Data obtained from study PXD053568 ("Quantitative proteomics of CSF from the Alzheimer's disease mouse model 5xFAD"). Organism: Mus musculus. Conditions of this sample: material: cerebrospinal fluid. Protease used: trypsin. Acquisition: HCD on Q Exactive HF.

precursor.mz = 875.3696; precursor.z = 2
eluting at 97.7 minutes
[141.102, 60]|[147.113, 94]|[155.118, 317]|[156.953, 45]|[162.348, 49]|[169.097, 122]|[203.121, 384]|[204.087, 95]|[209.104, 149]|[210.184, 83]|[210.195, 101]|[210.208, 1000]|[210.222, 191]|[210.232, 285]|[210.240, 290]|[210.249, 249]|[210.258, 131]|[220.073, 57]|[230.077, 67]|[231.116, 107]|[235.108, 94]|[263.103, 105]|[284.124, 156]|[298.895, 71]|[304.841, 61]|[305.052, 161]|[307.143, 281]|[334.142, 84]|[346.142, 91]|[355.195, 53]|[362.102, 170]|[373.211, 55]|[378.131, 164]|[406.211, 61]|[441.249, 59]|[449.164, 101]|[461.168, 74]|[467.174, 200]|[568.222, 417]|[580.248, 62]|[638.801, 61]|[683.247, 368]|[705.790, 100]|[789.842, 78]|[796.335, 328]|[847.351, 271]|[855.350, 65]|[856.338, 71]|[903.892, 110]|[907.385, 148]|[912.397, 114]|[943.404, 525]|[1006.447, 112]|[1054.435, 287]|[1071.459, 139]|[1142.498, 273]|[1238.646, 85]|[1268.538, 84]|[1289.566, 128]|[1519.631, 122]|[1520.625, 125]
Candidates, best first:
#1 VMDDFAQFLDTC[Carbamidomethyl]C[Carbamidomethyl]K (99%)
PTMs: carbamidomethylation on C12 and carbamidomethylation on C13
Molecular formula: C74H112N18O25S3
Calculated monoisotopic mass: 1748.7208 Da
Precursor error: +2.2 ppm
Share of listed intensity explained: 45%
Bonds covered: 12 of 13
Observed mass: 1748.725 Da
Termini: one end was not made by the enzyme
Stretches of unproven order: V1-M2
Peak labels: y1+ 147.113, a2+ 203.121, b2+ 231.116, y2+ 307.143, int. DFA 334.142, b3+ 346.142, int. MDD 362.102, int. DDF 378.131, y3-H2O+ 449.164, b4+ 461.168, y3+ 467.174, y4+ 568.222, y5+ 683.247, y6+ 796.335, y7+ 943.404, y8-NH3+ 1054.435, y8+ 1071.459, y9+ 1142.498, y10+ 1289.566, y12+ 1519.631, y12+ isotope 1520.625